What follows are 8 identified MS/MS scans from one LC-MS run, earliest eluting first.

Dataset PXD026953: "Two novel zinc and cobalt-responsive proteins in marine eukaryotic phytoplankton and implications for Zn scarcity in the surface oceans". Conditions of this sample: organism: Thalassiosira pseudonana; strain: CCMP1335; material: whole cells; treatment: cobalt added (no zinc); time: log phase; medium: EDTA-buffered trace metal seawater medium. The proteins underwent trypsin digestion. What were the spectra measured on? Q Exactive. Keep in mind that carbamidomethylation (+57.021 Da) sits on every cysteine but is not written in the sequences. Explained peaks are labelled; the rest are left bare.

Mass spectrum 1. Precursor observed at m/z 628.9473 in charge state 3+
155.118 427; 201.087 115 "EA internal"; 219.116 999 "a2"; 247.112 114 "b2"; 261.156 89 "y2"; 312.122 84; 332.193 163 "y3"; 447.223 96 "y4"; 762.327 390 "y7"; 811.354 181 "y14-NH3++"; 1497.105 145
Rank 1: M[Oxidation]VQEAEQYKAEDDANK (90%)
Formula: C77H121N21O32S
Monoisotopic mass: 1883.8207 Da
Share of listed intensity explained: 77%
Cleavages seen: 5 of 15
Observed mass: 1883.820 Da

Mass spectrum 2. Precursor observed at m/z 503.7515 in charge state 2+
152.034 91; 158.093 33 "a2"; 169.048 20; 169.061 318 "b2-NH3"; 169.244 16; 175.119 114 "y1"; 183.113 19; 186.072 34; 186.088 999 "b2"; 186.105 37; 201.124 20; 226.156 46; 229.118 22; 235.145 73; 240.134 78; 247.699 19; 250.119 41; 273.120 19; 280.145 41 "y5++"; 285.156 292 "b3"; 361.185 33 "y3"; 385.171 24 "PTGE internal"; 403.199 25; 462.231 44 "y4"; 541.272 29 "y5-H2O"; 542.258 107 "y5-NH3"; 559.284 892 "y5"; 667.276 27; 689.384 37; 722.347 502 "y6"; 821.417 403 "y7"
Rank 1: GQVYPTGER (99%)
Formula: C43H67N13O15
Monoisotopic mass: 1005.4880 Da
Share of listed intensity explained: 86%
Cleavages seen: 6 of 8
Observed mass: 1005.488 Da

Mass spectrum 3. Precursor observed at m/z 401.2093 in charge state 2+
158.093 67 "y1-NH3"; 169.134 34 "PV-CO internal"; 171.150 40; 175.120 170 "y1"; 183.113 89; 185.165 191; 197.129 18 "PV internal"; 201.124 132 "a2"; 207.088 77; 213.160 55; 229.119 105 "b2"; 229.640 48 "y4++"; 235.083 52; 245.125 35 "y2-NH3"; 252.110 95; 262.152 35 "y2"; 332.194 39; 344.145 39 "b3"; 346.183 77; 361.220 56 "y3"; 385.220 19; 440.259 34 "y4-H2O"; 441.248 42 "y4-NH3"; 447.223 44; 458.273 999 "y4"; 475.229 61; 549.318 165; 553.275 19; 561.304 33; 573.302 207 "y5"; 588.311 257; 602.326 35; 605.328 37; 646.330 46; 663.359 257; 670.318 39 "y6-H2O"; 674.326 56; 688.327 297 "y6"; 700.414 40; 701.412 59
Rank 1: IDDPVSR (99%)
Formula: C33H56N10O13
Monoisotopic mass: 800.4028 Da
Share of listed intensity explained: 56%
Cleavages seen: 6 of 6
Observed mass: 800.404 Da

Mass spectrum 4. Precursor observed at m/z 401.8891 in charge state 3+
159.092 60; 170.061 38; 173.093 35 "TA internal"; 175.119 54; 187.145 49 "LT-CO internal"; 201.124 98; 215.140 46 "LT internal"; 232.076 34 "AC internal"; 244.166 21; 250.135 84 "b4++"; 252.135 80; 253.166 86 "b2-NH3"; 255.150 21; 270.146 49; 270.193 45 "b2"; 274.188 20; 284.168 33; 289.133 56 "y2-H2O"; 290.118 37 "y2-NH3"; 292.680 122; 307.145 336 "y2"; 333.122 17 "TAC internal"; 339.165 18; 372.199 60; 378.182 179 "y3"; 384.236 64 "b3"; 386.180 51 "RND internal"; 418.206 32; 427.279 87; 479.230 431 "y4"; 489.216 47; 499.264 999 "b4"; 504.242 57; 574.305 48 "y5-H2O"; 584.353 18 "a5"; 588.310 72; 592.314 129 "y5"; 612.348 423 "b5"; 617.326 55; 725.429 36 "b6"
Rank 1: IRNDLLTACK (99%)
Formula: C50H90N16O16S
Monoisotopic mass: 1202.6441 Da
Share of listed intensity explained: 76%
Cleavages seen: 7 of 9
Observed mass: 1202.645 Da

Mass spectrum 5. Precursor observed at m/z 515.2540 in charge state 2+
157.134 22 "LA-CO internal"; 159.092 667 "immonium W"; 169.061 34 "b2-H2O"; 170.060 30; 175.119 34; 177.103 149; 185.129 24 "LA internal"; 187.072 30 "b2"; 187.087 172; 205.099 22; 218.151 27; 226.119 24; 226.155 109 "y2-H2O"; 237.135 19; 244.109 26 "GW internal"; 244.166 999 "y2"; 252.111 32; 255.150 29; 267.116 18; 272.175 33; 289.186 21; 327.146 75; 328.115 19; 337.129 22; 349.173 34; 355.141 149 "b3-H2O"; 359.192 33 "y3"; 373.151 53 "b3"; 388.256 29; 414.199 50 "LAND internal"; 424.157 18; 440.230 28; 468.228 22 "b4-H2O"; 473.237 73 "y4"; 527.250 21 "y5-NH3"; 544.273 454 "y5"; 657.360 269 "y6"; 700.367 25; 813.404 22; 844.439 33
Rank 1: EGWLANDPK (99%)
Formula: C46H68N12O15
Monoisotopic mass: 1028.4927 Da
Share of listed intensity explained: 77%
Cleavages seen: 6 of 8
Observed mass: 1028.493 Da

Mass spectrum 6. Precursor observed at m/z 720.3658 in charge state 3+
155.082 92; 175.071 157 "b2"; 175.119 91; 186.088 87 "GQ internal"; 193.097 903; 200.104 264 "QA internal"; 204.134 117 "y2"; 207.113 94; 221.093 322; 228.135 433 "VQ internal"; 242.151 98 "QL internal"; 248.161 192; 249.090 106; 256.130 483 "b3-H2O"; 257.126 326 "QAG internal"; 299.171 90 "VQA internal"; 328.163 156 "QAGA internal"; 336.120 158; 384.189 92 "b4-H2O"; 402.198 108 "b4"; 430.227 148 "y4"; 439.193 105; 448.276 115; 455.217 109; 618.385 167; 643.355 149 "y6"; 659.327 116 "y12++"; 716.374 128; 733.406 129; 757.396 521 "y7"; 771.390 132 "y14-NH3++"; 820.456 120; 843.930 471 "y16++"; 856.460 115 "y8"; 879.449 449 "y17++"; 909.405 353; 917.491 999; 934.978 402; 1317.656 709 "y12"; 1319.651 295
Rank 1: SSVQAGAQLGQEFVNGRPEGK (90%)
Formula: C91H147N29O32
Monoisotopic mass: 2158.0767 Da
Share of listed intensity explained: 52%
Cleavages seen: 9 of 20
Observed mass: 2158.076 Da

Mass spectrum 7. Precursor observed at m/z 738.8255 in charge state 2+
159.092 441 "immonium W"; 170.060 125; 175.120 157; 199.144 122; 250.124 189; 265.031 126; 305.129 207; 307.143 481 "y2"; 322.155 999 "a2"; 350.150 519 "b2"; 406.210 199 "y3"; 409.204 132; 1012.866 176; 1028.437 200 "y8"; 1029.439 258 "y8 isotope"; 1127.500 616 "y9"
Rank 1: WYVSYEDQVCK (90%)
Formula: C67H93N15O21S
Monoisotopic mass: 1475.6391 Da
Share of listed intensity explained: 75%
Cleavages seen: 4 of 10
Observed mass: 1475.636 Da

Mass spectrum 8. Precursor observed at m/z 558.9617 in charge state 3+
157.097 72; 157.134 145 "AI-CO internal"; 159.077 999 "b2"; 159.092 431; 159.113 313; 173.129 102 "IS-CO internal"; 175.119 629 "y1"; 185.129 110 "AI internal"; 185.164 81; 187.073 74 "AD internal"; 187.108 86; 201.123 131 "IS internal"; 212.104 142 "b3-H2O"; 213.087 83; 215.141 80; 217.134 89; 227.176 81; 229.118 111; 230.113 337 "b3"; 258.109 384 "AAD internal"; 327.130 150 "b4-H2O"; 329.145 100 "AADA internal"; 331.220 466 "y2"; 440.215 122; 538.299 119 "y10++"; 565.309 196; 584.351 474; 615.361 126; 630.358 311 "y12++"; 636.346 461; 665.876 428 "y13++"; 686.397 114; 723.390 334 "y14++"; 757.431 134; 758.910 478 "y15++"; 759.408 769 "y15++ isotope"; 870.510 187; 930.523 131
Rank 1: SAADAAISATSALVDRR (90%)
Formula: C68H119N23O26
Monoisotopic mass: 1673.8697 Da
Share of listed intensity explained: 65%
Cleavages seen: 7 of 16
Observed mass: 1673.863 Da